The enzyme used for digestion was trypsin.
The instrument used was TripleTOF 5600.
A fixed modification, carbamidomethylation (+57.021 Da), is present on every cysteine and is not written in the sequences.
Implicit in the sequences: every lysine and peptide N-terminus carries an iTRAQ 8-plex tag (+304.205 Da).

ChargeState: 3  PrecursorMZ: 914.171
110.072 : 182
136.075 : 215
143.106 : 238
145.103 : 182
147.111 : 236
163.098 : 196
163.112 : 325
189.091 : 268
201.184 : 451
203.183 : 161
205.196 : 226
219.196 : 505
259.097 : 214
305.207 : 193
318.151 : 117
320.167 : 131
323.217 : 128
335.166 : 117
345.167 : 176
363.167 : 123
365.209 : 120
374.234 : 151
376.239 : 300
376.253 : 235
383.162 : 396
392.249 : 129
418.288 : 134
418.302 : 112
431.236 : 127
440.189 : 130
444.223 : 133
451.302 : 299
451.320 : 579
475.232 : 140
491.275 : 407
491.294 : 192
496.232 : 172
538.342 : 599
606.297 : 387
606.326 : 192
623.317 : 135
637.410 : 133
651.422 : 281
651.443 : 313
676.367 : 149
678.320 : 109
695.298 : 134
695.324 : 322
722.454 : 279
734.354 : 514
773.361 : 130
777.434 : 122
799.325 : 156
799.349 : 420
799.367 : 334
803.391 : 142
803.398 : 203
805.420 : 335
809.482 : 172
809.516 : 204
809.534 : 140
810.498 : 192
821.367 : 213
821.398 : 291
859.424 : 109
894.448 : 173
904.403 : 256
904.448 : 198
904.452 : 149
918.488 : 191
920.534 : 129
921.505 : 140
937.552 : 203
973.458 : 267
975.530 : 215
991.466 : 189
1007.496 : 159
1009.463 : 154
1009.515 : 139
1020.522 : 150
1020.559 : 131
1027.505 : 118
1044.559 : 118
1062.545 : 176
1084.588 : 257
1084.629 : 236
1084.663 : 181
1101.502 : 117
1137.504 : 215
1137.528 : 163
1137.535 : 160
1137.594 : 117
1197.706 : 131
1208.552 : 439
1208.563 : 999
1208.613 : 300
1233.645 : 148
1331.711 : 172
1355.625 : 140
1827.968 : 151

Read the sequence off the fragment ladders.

Precursor (3+) at m/z 914.171: neutral mass 2739.491 Da.

For the y series, read from the C-terminus and start from water plus a proton (19.018):
y1 451.320: +432.302 = K(+304.21)
y2 538.342: +87.022 = S
y3 651.443: +113.101 = L/I
y5 809.516: +158.073 = a gap consistent with A + S, or G + T
y7 1084.629: +275.113 = a gap consistent with F + Q, or M(+15.99) + Q
y8 1197.706: +113.077 = L/I
Step from the final y ion to the whole peptide (MH+): 1542.79 = an unresolved gap

From a start of one proton (1.007), the b ions read from the N-terminal end:
b1 376.253: +375.246 = A with the terminal +304.21
b2 491.275: +115.022 = D
b3 606.297: +115.022 = D
b4 734.354: +128.057 = Q
b5 821.398: +87.044 = S
b7 1009.463: +188.065 = a gap consistent with G + M, or S + T
b8 1137.535: +128.072 = Q
b9 1208.563: +71.028 = A
b10 1355.625: +147.062 = F

Given the precursor mass, the b ion at 1355.625 and the y ion at 1197.706 break bonds that are 188.17 apart: an unresolved gap

Combined: ADDQS[gap 188.065]QAF[gap 188.17]L[gap 275.113][gap 158.073]LSK. These steps give only the mass of each gap. L = Leu or Ile.

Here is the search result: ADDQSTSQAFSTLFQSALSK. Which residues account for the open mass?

TS accounts for the 188.065 gap (calc. 188.080).
ST accounts for the 188.17 gap (calc. 188.080).
FQ accounts for the 275.113 gap (calc. 275.127).
SA accounts for the 158.073 gap (calc. 158.069).
Calculated mass 2739.418 Da; observed 2739.491 Da.

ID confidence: firm
Ions assigned: 363.167 is int(FQS), 376.253 is b1, 451.320 is y1, 491.275 is b2, 538.342 is y2, 606.297 is b3, 651.443 is y3, 734.354 is b4, 803.391 is b5-18, 809.516 is y5, 821.398 is b5, 904.448 is b6-18, 920.534 is y6-17, 937.552 is y6, 991.466 is b7-18, 1009.463 is b7, 1084.629 is y7, 1137.535 is b8, 1197.706 is y8, 1208.563 is b9, 1355.625 is b10